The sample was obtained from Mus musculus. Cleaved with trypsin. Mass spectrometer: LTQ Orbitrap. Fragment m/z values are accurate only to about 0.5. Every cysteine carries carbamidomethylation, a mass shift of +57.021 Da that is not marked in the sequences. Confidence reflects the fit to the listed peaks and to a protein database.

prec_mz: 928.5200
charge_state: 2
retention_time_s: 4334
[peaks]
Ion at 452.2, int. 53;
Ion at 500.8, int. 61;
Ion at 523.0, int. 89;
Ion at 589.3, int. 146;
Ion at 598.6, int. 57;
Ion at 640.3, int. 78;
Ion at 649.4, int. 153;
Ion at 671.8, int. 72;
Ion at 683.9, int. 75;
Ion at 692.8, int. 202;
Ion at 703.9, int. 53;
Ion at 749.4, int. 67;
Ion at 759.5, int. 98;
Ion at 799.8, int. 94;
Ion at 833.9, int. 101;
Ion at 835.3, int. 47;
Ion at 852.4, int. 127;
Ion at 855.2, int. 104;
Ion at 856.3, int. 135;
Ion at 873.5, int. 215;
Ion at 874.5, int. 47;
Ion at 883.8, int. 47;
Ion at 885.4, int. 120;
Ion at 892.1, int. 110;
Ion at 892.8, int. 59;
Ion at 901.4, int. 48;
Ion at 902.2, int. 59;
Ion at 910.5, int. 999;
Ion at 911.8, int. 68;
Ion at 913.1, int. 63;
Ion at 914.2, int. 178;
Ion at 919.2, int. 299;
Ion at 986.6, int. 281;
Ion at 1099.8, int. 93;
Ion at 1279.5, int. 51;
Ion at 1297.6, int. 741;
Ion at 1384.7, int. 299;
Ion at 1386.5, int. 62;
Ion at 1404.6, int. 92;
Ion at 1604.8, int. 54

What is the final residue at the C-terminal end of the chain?
That is arginine (R).

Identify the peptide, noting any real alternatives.
EQTLSPTIINGLHSIAR[+6.0201]
P(correct): 0.99

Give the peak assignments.
452.2: y4
589.3: y5
759.5: y7
873.5: y8
986.6: y9
1099.8: y10
1297.6: y12
649.4: y12++
1384.7: y13
692.8: y13++
749.4: y14++
799.8: y15++
1404.6: b13
1604.8: b15
856.3: y8-NH3
640.3: y12-H2O++
683.9: y13-H2O++
855.2: y16-H2O++
852.4: b8-H2O
1386.5: b13-H2O
919.2: precursor-H2O++
874.5: y8 13C

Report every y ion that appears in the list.
y4, y5, y7, y8, y9, y10, y12, y13, y14 and y15.

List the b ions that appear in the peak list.
b13 and b15.